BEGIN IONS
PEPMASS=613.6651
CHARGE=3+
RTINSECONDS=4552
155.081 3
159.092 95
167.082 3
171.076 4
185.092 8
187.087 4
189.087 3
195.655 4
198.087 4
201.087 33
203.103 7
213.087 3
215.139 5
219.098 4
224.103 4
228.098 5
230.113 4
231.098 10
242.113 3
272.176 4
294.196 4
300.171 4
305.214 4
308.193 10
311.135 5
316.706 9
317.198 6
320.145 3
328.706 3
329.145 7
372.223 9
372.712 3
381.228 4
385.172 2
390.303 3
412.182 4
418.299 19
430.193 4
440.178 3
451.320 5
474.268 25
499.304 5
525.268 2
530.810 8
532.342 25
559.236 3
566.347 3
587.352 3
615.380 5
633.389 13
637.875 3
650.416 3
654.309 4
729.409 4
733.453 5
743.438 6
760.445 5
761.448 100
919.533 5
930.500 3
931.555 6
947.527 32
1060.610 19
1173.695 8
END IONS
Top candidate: (tmtpro)-INTQWLLTSGTTEA (prob. 0.99)
Modified residues: a TMTpro tag on the N-terminus
Chemical formula: C75[13C]7H132N18[15N]2O27
Calculated monoisotopic mass: 1837.9746 Da
Precursor error: -0.6 ppm
Intensity explained: 71%
Source protein: Streptavidin (P22629)
Position in protein: 128-141
Observed mass: 1837.973 Da
Order taken from the database: T8-T11, E13-A14
Annotated peaks:
- 219.098: y2 +EA
- 320.145: y3 +T
- 418.299: b1 +(tmtpro)-I
- 532.342: b2 +N
- 633.389: b3 +T
- 761.448: b4 +Q
- 947.527: b5 +W
- 1060.610: b6 +L
- 1173.695: b7 +L
- 201.087: y2-H2O
- 615.380: b3-H2O
- 743.438: b4-H2O
- 930.500: b5-NH3
- 390.303: a1
- 733.453: a4
- 919.533: a5
- 171.076: int(TS-H2O)
- 185.092: int(TT-H2O)
- 189.087: int(TS)
- 203.103: int(TT)
- 213.087: int(TE-H2O)
- 215.139: int(LT)
- 230.113: int(TQ)
- 231.098: int(TE)
- 272.176: int(WL-CO)
- 300.171: int(WL)
- 159.092: Imm-W
- 305.214: whole tag

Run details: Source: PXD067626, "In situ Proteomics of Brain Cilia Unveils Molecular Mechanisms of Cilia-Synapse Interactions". Sampled organism(s): Mus musculus. Conditions of this sample: extract: streptavidin-enriched biotinylated proteins; fraction: fraction 8. The proteins underwent trypsin digestion. Fragmentation was done with HCD.